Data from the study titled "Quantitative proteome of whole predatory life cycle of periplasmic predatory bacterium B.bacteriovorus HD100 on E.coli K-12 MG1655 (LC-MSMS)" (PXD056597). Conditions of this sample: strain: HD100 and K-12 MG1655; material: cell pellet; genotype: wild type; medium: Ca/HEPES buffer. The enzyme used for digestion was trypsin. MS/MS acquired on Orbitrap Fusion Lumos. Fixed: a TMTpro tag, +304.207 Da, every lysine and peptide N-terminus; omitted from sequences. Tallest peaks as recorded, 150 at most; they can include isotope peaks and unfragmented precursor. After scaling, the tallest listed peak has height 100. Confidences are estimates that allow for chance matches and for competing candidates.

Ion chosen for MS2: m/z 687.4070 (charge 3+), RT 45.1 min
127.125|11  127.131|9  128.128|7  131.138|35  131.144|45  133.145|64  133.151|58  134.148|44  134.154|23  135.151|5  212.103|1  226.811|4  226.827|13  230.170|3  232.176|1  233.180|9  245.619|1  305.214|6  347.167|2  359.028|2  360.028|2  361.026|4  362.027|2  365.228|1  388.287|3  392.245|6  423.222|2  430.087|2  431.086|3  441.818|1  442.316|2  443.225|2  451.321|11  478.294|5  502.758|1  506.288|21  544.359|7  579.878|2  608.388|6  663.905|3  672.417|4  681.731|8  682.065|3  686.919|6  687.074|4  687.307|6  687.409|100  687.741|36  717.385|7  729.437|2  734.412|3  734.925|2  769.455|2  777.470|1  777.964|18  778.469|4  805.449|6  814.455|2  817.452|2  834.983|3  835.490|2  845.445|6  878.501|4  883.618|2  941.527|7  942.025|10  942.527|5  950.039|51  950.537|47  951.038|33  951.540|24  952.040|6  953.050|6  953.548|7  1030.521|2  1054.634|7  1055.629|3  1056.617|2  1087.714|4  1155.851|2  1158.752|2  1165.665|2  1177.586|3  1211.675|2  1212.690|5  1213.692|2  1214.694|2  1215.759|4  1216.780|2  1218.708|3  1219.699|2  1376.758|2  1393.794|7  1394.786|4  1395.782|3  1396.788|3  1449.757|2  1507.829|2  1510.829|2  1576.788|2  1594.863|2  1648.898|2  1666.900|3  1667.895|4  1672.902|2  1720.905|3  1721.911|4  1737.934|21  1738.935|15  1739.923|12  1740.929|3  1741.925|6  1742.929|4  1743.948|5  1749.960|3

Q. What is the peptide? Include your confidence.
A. SNPNQGAGFKK (0.99)

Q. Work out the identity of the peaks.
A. tag reporter (127.125) | tag reporter (127.131) | tag reporter (128.128) | tag reporter (131.138) | tag reporter (131.144) | tag reporter (133.145) | tag reporter (133.151) | tag reporter (134.148) | tag reporter (134.154) | tag reporter (135.151) | tag ion (305.214) | b1 (392.245) | y2^2 (442.316) | y1 (451.321) | a2 (478.294) | b2 (506.288) | y4^2 (544.359) | y5^2 (579.878) | y6^2 (608.388) | y7-NH3^2 (663.905) | y7^2 (672.417) | prec-NH3^3 (681.731) | prec-NH3^3 M+1 (682.065) | prec^3 (687.409) | prec^3 M+1 (687.741) | b4 (717.385) | y8^2 (729.437) | y9-NH3^2 (769.455) | y9^2 (777.964) | y9^2 M+1 (778.469) | b10^2 (805.449) | a5 (817.452) | y10^2 (834.983) | y10^2 M+1 (835.490) | b5 (845.445) | y2 (883.618) | b8 (1030.521) | y4 (1087.714) | y5 (1158.752) | b9 (1177.586) | y6 (1215.759)

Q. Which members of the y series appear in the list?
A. y1, y2, y4, y5, y6, y7, y8, y9 and y10.